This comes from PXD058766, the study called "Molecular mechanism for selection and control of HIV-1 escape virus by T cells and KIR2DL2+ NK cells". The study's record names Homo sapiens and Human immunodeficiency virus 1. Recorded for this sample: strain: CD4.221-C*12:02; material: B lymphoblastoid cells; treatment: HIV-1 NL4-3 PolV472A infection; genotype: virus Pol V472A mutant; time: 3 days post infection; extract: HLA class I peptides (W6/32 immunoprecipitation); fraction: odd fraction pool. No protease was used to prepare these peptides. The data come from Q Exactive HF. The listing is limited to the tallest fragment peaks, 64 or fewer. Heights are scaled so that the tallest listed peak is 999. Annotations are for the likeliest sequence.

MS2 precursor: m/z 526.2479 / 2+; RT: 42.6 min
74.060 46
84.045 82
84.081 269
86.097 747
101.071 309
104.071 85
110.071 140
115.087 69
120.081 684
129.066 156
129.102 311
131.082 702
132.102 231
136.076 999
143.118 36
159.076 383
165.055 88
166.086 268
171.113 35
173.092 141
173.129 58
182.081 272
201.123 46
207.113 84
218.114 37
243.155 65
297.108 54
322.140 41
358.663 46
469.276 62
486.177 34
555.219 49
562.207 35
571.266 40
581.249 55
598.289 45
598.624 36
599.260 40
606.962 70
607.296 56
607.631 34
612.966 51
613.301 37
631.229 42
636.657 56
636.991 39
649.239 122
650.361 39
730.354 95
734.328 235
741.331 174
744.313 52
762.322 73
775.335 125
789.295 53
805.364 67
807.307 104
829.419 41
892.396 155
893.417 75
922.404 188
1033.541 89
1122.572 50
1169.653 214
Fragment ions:
132.102 → y(1) +L
469.276 → y(4) +HSI
730.354 → y(6) +NM[+15.9949]
893.417 → y(7) +Y
159.076 → b(2) +SA
322.140 → b(3) +Y
807.307 → b(7)
829.419 → y(7)-CH4SO
789.295 → b(7)-H2O
131.082 → a(2)
486.177 → int(NM[+15.9949]HS)
562.207 → int(YNM[+15.9949]H)
86.097 → imm. L/I
110.071 → imm. H
136.076 → imm. Y
Shortlist:
- SAYNM[+15.9949]HSIL | 99%
Mods: oxidation on M5
Chemical formula: C45H70N12O15S
Calculated monoisotopic mass: 1050.4804 Da
Intensity explained: 41%
Bond coverage: 5 of 8
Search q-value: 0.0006
Protein match: Serine/threonine-protein phosphatase 2A 56 kDa regulatory subunit alpha isoform (PPP2R5A, Q15172)
Protein positions: 472-480
Species: Homo sapiens
Measured neutral mass: 1050.481 Da
Residues the ladder does not order: S1-A2, N4-M5, H6-S7